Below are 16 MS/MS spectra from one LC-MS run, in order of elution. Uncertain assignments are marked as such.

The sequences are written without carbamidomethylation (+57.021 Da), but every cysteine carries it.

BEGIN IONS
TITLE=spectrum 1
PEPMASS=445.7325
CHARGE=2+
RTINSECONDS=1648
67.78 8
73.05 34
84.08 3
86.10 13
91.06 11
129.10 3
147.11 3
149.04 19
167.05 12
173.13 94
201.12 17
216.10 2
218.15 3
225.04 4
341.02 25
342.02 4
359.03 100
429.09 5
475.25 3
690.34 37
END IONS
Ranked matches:
* SLSQQEAK | 98%
Mods: none
Chemical formula: C36H63N11O15
Precursor mass error: -0.1 ppm
Protein: 2-isopropylmalate synthase (leuA, Q88P28)
Residues: 548-555
Fragment annotation:
y1 147.11
y2 218.15
y4 475.25
y6 690.34
b2 201.12
y1-18 129.10
a2 173.13
SQ internal 216.10
imm. K-17 84.08
imm. L/I 86.10

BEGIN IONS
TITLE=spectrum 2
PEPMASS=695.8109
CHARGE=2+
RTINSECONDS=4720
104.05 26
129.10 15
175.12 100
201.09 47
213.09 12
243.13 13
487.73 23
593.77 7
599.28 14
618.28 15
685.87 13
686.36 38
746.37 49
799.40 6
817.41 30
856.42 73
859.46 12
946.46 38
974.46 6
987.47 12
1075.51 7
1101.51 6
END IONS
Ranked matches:
* ASMNMGSLSEAHR | 99%
Mods: none
Chemical formula: C54H91N19O20S2
Precursor mass error: -4.1 ppm
Protein: Dual-specificity RNA pseudouridine synthase RluF (PP_1191, Q88NL6)
Residues: 81-93
Fragment annotation:
y1 175.12
y7 799.40
y8 856.42
y9 987.47
y10 1101.51
EA internal 201.09
imm. M 104.05

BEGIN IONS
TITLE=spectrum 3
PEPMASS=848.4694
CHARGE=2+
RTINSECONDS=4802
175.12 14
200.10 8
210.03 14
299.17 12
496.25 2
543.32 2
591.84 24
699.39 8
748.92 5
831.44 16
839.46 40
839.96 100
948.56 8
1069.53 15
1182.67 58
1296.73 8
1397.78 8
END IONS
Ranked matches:
* QAVTNPHNTLFAVKR | 99%
Mods: none
Chemical formula: C75H122N24O21
Precursor mass error: +1.5 ppm
Protein: Chaperone protein DnaK (dnaK, Q88DU2)
Residues: 57-71
Fragment annotation:
y1 175.12
y8 948.56
y9^2 543.32
y10 1182.67
y10^2 591.84
y11 1296.73
y12 1397.78
y12^2 699.39
y13^2 748.92
b2 200.10
b3 299.17
b5-18 496.25
precursor-18^2 839.46
precursor-17^2 839.96

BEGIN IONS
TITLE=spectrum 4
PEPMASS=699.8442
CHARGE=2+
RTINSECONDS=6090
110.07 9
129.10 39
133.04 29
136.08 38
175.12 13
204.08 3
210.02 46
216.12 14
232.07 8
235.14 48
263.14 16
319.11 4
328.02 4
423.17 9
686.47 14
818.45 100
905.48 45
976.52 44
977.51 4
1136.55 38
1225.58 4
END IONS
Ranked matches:
* VYCASPAYLQAR | 90%
Mods: only the fixed ones
Chemical formula: C62H95N17O18S
Precursor mass error: -1.7 ppm
Protein: Transcriptional regulator, LysR family (PP_3811, Q88GB3)
Residues: 164-175
Fragment annotation:
y1 175.12
y7 818.45
y8 905.48
y9 976.52
y10 1136.55
b2 263.14
b3 423.17
a2 235.14
CA-28 internal 204.08
CA internal 232.07
CAS internal 319.11
imm. C(cam) 133.04
imm. Y 136.08

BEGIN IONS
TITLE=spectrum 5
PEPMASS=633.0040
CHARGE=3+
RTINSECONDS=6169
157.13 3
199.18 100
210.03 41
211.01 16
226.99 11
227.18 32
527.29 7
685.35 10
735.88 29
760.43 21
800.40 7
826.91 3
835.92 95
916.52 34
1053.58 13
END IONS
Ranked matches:
* LIAETGAGMHGVATATVAAR | 60%
* IIAETGAGMHGVATATVAAR | 25%
The sequence fits with Ile and with Leu.
Fragment annotation, taking the likeliest candidate:
y8 760.43
y10 916.52
y11 1053.58
y11^2 527.29
y15^2 685.35
y16^2 735.88
y17^2 800.40
y18^2 835.92
b2 227.18
y18-18^2 826.91
a2 199.18

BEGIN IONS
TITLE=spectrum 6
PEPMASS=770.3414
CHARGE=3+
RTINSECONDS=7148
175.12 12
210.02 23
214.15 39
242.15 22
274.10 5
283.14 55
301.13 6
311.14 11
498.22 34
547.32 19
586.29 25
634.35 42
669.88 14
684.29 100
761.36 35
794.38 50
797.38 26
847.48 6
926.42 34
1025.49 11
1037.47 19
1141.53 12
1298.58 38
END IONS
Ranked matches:
* YFFSSHVSTSEGGECSSTAIR | 90%
Mods: only the fixed ones
Chemical formula: C98H145N27O36S
Precursor mass error: -1.8 ppm
Protein: RNA polymerase sigma-54 factor (rpoN, P0A171)
Residues: 421-441
Fragment annotation:
y1 175.12
y5 547.32
y6 634.35
y7 794.38
y10 1037.47
y18^2 926.42
b2 311.14
a2 283.14

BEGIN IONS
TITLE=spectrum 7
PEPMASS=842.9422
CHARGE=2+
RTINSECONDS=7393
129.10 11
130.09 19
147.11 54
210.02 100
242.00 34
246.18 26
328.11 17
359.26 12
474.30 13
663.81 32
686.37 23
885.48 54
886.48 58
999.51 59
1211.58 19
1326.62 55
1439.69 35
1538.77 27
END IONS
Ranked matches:
* VGESLREVEPDDLVK | 90%
Mods: none
Chemical formula: C72H121N19O27
Precursor mass error: +1.1 ppm
Protein: ATP-dependent Clp protease ATP-binding subunit ClpX (clpX, Q88KI9)
Residues: 299-313
Fragment annotation:
y1 147.11
y2 246.18
y3 359.26
y4 474.30
y6 686.37
b9 999.51
b11 1211.58
b12 1326.62
b12^2 663.81
b13 1439.69
b14 1538.77
y1-17 130.09
a2 129.10
PDD internal 328.11

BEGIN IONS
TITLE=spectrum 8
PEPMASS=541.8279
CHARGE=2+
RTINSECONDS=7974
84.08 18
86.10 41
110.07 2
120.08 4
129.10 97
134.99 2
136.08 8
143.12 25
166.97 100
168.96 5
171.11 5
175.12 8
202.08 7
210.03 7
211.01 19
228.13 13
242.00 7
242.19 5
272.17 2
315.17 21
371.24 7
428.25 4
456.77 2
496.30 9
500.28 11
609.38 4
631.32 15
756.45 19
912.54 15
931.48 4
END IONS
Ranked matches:
* AVGVFLHALR | 99%
Mods: none
Chemical formula: C51H83N15O11
Precursor mass error: +1.5 ppm
Protein: Lipid A biosynthesis lauroyl acyltransferase (PP_0063, Q88RR6)
Residues: 223-232
Fragment annotation:
y1 175.12
y4 496.30
y5 609.38
y6 756.45
y8 912.54
y8^2 456.77
b2 171.11
b3 228.13
a2 143.12
imm. L/I 86.10
imm. H 110.07
imm. F 120.08

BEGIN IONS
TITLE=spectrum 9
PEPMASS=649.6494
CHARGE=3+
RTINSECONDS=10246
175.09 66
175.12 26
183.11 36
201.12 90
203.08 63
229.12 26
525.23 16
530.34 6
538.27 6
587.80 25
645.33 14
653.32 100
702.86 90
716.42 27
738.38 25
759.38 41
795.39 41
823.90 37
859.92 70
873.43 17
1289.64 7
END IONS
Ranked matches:
* EVENAVMVAIICDRGDR | 99%
Mods: only the fixed ones
Chemical formula: C79H135N25O28S2
Precursor mass error: -4.4 ppm
Protein: Cysteine synthase (cysM, Q88MC0)
Residues: 273-289
Fragment annotation:
y1 175.12
y9^2 538.27
y10^2 587.80
y11^2 653.32
y12^2 702.86
y13^2 738.38
y14^2 795.39
y15^2 859.92
b2 229.12
b5-18 525.23
a2 201.12

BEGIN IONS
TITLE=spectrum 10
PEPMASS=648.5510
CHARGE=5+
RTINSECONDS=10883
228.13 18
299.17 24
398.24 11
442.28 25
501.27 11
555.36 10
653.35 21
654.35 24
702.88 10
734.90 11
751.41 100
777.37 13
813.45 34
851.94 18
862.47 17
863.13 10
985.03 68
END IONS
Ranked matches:
* VQAVQQFGGNIKPEQLPVELFEEQAKRR | 90%
Mods: none
Chemical formula: C144H232N42O43
Precursor mass error: -2.2 ppm
Protein: Trigger factor (tig, Q88KJ1)
Residues: 316-343
Fragment annotation:
y10^2 653.35
y11^2 702.88
y12^2 751.41
y12^3 501.27
y16^2 985.03
y21^3 813.45
y22^3 862.47
b2 228.13
b3 299.17
b4 398.24
b6 654.35

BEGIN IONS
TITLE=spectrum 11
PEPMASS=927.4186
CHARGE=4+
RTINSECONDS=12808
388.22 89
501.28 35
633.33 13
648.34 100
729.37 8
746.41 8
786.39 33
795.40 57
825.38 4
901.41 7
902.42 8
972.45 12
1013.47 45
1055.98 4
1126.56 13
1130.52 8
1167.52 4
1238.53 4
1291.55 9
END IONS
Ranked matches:
* FWDEQQSFAVTEQPGKDTYYCLSMFPYPSGK | 60%
* none of these | 40%
Fragment annotation:
y4 388.22
y6 648.34
y7 795.40
y9 1013.47
y10 1126.56
y18^2 1055.98
b10 1238.53

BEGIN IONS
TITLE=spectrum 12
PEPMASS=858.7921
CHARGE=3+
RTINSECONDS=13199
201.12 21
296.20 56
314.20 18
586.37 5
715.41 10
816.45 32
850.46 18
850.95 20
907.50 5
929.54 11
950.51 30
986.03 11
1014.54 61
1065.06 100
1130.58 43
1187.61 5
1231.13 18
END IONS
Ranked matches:
* ISLMTGASLGNDLDKQLTEAGVLAR selected as M+1 | 90%
Mods: none
Chemical formula: C109H189N31O38S
Fragment annotation:
y6 586.37
y7 715.41
y8 816.45
y9 929.54
y16^2 850.46
y18^2 950.51
y19^2 986.03
y20^2 1014.54
y21^2 1065.06
y22^2 1130.58
b2 201.12
b3 314.20
b3-18 296.20

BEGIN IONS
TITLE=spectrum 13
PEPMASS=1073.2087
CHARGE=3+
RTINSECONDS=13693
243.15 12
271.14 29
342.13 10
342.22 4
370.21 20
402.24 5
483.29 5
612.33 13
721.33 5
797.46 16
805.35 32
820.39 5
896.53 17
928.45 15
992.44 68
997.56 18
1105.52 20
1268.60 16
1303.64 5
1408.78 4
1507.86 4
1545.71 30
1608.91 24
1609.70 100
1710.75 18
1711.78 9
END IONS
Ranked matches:
* GGGVVLEPIMKVEVVTPEDYLGDVM[Oxidation]GDLNR | 90%
Mods: oxidation on M25
Chemical formula: C140H229N35O47S2
Precursor mass error: -0.1 ppm
Protein: Elongation factor G 1 (fusA, Q88QN8)
Residues: 620-649
Fragment annotation:
y3 402.24
y6 721.33
y7 820.39
y9 992.44
y10 1105.52
y11 1268.60
y14 1609.70
y14^2 805.35
y15 1710.75
y23^2 1303.64
b4 271.14
b5 370.21
b6 483.29
b7 612.33
b14 1408.78
b15 1507.86
b16 1608.91
y9-64 928.45
y14-64 1545.71
a4 243.15

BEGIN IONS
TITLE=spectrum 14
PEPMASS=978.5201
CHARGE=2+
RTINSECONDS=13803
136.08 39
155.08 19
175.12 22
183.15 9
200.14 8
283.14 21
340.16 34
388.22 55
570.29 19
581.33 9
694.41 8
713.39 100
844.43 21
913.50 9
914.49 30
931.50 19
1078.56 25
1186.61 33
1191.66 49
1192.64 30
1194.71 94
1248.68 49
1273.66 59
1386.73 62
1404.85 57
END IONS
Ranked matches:
* NIDNILSQTLMPELAQR | 90%
Mods: none
Chemical formula: C83H142N24O28S
Precursor mass error: +5.6 ppm
Protein: Protein ClpV1 (clpV, Q88IA4)
Residues: 833-849
Fragment annotation:
y1 175.12
y6 713.39
y7 844.43
y10 1186.61
y11 1273.66
y12 1386.73
b5 570.29
a2 200.14

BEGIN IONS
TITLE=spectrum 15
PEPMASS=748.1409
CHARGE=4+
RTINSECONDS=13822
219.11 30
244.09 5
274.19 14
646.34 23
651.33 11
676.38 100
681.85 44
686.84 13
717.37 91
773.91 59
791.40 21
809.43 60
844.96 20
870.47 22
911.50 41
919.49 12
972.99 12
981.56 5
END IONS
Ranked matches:
* FAELSHILFDQAALAAGDSLKDPAAYVR | 90%
Mods: none
Chemical formula: C136H209N35O41
Precursor mass error: -0.0 ppm
Protein: Chaperone protein HtpG (htpG, Q88FB9)
Residues: 596-623
Fragment annotation:
y2 274.19
y6 676.38
y7 791.40
y8 919.49
y12^2 646.34
y13^2 681.85
y14^2 717.37
y15^2 773.91
y16^2 809.43
y17^2 844.96
b2 219.11
b8 911.50
b11^2 651.33
b12^2 686.84
DQ internal 244.09

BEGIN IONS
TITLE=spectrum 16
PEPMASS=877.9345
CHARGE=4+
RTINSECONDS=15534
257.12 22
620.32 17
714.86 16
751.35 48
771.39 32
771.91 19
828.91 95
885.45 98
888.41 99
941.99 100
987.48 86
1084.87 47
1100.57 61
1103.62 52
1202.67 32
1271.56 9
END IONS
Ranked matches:
* GAQPLGEEGKGDSDWVLLDLNDVIVHMMTAAAR | 90%
Mods: none
Chemical formula: C151H242N42O50S2
Precursor mass error: -1.1 ppm
Protein: Ribosomal silencing factor RsfS (rsfS, Q88DL6)
Residues: 68-100
Fragment annotation:
y6 620.32
y7 751.35
y8 888.41
y9 987.48
y10 1100.57
y13^2 714.86
y14^2 771.39
y15^2 828.91
y16^2 885.45
y17^2 941.99
y30^3 1084.87
b3 257.12

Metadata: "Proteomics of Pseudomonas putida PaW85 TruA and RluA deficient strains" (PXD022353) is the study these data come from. The sample material stems from Pseudomonas putida KT2440. Sample details: strain: PaW85 (KT2440 isogenic); material: whole cells; genotype: truA deletion; medium: M9 glucose + casamino acids; time: mid-log phase. Enzyme used for proteolysis: trypsin. Measured on LTQ Orbitrap XL.